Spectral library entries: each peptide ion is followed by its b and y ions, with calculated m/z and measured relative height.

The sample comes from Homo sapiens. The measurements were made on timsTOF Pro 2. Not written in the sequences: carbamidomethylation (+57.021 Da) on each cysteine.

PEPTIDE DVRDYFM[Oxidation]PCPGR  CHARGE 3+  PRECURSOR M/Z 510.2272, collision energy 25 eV
* 293.642/43% (y5++)
* 329.193/26% (y3)
* 398.685/27% (b6++)
* 472.203/36% (b7++)
* 486.231/33% (b4)
* 489.224/47% (y4)
* 586.277/58% (y5)
* 649.271/27% (b10++)
* 649.294/100% (b5)
* 733.312/5% (y6)
* 796.362/52% (b6)
* 943.398/42% (b7)

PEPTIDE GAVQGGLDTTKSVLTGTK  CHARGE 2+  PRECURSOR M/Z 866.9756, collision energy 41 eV
* 228.134/20% (b3)
* 305.182/84% (y3)
* 356.193/49% (b4)
* 406.230/100% (y4)
* 413.214/59% (b5)
* 470.236/60% (b6)
* 519.314/61% (y5)
* 583.320/60% (b7)
* 618.382/11% (y6)
* 698.347/40% (b8)
* 705.414/55% (y7)
* 799.394/54% (b9)
* 833.509/60% (y8)
* 900.442/37% (b10)
* 934.557/88% (y9)
* 1028.537/35% (b11)
* 1035.604/94% (y10)
* 1150.631/76% (y11)
* 1214.638/51% (b13)
* 1263.715/38% (y12)
* 1320.737/19% (y13)
* 1327.722/47% (b14)
* 1377.758/42% (y14)
* 1428.769/23% (b15)
* 1485.791/10% (b16)
* 1505.817/24% (y15)

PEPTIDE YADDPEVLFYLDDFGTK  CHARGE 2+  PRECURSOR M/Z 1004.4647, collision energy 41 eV
* 235.108/72% (b2)
* 350.135/49% (b3)
* 452.250/29% (y4)
* 465.162/92% (b4)
* 562.214/45% (b5)
* 567.277/41% (y5)
* 682.304/40% (y6)
* 691.257/56% (b6)
* 790.325/62% (b7)
* 795.388/54% (y7)
* 903.409/28% (b8)
* 958.452/42% (y8)
* 1050.478/60% (b9)
* 1105.520/54% (y9)
* 1213.541/22% (b10)
* 1218.604/37% (y10)
* 1317.672/100% (y11)
* 1446.715/9% (y12)
* 1543.768/22% (y13)
* 1658.795/22% (y14)

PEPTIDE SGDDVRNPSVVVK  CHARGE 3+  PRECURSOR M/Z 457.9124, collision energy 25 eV
* 147.113/4% (y1)
* 246.181/37% (y2)
* 260.088/22% (b3)
* 314.705/37% (y6++)
* 315.646/32% (b6++)
* 345.250/16% (y3)
* 372.667/30% (b7++)
* 375.115/14% (b4)
* 444.318/28% (y4)
* 449.777/33% (y8++)
* 474.183/4% (b5)
* 499.311/61% (y9++)
* 531.350/14% (y5)
* 556.825/35% (y10++)
* 614.338/49% (y11++)
* 628.403/25% (y6)
* 630.284/4% (b6)
* 642.849/100% (y12++)
* 742.446/24% (y7)
* 744.327/26% (b7)
* 841.380/9% (b8)
* 898.547/5% (y8)
* 928.412/16% (b9)
* 1027.480/35% (b10)

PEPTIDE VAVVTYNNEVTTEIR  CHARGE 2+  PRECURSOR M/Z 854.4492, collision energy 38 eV
* 270.181/15% (b3)
* 288.203/38% (y2)
* 369.250/16% (b4)
* 417.246/22% (y3)
* 470.297/50% (b5)
* 518.293/20% (y4)
* 619.341/100% (y5)
* 633.361/19% (b6)
* 718.409/31% (y6)
* 747.404/31% (b7)
* 847.452/21% (y7)
* 861.446/5% (b8)
* 961.495/47% (y8)
* 990.489/12% (b9)
* 1075.538/61% (y9)
* 1089.557/10% (b10)
* 1190.605/19% (b11)
* 1238.601/55% (y10)
* 1339.649/45% (y11)
* 1438.717/20% (y12)
* 1537.786/11% (y13)

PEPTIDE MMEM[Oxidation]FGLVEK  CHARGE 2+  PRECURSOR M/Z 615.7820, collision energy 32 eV
* 263.088/34% (b2)
* 276.155/31% (y2)
* 375.224/33% (y3)
* 392.131/34% (b3)
* 539.166/17% (b4)
* 545.329/100% (y5)
* 686.235/33% (b5)
* 692.398/53% (y6)
* 743.256/17% (b6)
* 839.433/43% (y7)
* 856.340/28% (b7)
* 955.409/15% (b8)
* 968.476/85% (y8)
* 1084.451/37% (b9)
* 1099.516/22% (y9)

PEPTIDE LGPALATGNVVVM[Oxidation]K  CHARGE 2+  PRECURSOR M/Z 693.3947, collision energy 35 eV
* 268.166/65% (b3)
* 294.148/42% (y2)
* 339.203/46% (b4)
* 393.217/56% (y3)
* 452.287/10% (b5)
* 523.324/46% (b6)
* 591.353/23% (y5)
* 624.372/35% (b7)
* 681.393/27% (b8)
* 762.418/24% (y7)
* 863.466/100% (y8)
* 934.503/63% (y9)
* 993.573/56% (b11)
* 1047.587/48% (y10)
* 1118.624/9% (y11)

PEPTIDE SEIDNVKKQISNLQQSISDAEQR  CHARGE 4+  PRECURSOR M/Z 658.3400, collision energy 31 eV
* 503.257/76% (y4)
* 618.284/87% (y5)
* 705.316/73% (y6)
* 735.402/100% (b13++)
* 799.431/87% (b14++)
* 818.400/80% (y7)
* 863.460/89% (b15++)
* 905.432/35% (y8)
* 906.976/61% (b16++)
* 1033.491/67% (y9)
* 1042.553/12% (b9)